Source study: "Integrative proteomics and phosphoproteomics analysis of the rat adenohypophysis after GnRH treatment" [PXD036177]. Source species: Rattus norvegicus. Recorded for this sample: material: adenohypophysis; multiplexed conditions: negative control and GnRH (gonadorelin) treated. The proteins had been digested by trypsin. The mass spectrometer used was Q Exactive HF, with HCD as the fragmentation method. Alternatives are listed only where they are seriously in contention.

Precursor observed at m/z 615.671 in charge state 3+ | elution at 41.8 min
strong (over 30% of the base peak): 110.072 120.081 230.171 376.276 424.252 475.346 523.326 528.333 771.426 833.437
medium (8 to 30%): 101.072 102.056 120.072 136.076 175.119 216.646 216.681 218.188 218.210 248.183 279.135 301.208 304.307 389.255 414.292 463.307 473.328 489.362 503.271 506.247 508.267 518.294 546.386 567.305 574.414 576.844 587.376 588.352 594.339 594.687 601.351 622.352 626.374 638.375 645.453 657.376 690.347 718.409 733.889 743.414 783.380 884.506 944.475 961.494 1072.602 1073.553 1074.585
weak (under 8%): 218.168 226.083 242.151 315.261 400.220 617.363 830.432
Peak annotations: 175.119 y1 +R | 389.255 y3 +TI | 518.294 y4 +E | 617.363 y5 +V | 718.409 y6 +T | 833.437 y7 +D | 961.494 y8 +Q | 1074.585 y9 +L | 301.208 b1 +[+229.1629]-A | 414.292 b2 +L | 528.333 b3 +N | 657.376 b4 +E | 771.426 b5 +N | 884.506 b6 +L | 944.475 y8-NH3 | 101.072 imm Q | 102.056 imm E | 230.171 cleaved tag
Assignment: [+229.1629]-ALNENLQDTVETIR
Est. probability: 99%
Modifications: a TMT 6/10/11-plex tag on the N-terminus
Chemical formula: C75[13C]4H134N21[15N]O28
Share of listed intensity explained: 34%
Bond coverage: 12 of 13
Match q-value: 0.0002
Precursor neutral mass: 1843.991 Da